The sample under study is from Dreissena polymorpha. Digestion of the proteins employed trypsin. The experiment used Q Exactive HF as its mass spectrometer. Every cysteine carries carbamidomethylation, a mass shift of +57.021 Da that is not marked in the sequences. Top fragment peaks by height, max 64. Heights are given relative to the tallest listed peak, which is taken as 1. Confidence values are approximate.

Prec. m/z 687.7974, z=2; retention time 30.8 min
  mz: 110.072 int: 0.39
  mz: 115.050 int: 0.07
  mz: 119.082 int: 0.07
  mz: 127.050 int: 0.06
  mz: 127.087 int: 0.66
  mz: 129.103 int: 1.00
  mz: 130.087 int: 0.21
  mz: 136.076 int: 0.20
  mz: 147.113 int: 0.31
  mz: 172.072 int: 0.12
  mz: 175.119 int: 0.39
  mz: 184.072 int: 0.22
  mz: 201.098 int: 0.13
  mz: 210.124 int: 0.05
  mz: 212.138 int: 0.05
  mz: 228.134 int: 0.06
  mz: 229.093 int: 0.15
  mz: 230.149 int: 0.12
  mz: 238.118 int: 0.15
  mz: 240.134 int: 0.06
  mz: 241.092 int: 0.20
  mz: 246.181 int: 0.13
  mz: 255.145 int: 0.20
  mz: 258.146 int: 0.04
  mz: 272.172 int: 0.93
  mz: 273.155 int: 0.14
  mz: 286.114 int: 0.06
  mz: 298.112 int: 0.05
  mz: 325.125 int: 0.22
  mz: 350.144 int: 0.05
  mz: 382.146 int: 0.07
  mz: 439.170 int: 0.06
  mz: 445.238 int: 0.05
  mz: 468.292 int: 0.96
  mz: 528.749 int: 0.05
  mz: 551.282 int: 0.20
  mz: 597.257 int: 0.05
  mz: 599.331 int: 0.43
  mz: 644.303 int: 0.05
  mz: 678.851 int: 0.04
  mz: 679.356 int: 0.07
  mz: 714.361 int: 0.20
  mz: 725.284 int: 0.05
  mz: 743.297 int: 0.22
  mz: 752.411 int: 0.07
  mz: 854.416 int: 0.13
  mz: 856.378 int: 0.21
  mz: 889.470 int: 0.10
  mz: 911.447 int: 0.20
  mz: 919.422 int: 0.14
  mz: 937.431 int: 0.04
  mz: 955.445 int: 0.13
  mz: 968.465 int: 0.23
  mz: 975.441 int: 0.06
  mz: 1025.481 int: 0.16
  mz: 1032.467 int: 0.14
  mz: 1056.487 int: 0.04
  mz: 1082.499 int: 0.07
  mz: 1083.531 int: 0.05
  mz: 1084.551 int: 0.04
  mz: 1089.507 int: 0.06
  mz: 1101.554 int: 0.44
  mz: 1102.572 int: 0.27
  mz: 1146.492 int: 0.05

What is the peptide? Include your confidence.
  GGGGGGGGGM[Oxidation]DMPVPR (0.99)

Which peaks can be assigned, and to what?
175.119 y1, 272.172 y2, 468.292 y4, 599.331 y5, 714.361 y6, 975.441 y9, 1032.467 y10, 1146.492 y12, 115.050 b2, 172.072 b3, 229.093 b4, 286.114 b5, 255.145 y2-NH3, 854.416 y8-CH4SO, 968.465 y10-CH4SO, 1025.481 y11-CH4SO, 1082.499 y12-CH4SO, 325.125 b6-H2O, 382.146 b7-H2O, 439.170 b8-H2O, 201.098 a4

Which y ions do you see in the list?
y1, y2, y4, y5, y6, y9, y10 and y12.